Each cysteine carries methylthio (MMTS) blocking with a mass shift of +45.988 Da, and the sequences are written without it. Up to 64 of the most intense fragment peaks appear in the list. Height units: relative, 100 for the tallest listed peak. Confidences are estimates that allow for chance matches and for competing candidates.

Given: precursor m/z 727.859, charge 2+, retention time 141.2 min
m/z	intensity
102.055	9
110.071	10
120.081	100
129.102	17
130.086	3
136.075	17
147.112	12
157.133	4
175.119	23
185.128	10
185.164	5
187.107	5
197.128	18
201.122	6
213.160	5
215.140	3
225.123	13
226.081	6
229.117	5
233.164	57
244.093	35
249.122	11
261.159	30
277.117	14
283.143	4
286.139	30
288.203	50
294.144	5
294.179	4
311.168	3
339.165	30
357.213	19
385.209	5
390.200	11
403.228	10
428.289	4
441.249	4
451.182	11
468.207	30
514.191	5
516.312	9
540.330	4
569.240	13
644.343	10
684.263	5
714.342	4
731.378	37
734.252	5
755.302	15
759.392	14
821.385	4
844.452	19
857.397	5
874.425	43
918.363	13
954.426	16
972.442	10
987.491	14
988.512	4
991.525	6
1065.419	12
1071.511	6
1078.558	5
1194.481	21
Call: (pyro)-QLNEIDNELDIR - 99%
PTMs: cyclisation to pyroglutamate on the N-terminus; Molecular formula: C61H99N17O24; Share of listed intensity explained: 29%; Bond coverage: 9 of 11; Protein: Antiviral helicase SKI2 (SKI2, P35207); Measured neutral mass: 1453.703 Da
Fragment ions:
102.055: E immonium
175.119: y1
197.128: a2
225.123: b2
288.203: y2
311.168: a3
339.165: b3
403.228: y3
451.182: b4-NH3
468.207: b4
516.312: y4
759.392: y6
857.397: y7-NH3
874.425: y7

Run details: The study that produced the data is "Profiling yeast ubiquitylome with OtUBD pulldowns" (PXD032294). Origin (species): Saccharomyces cerevisiae. Sample details: material: whole cell lysate, affinity pulldown eluate; medium: YPD; time: mid-exponential phase. For digestion, trypsin was used. The measurements were made on Q Exactive.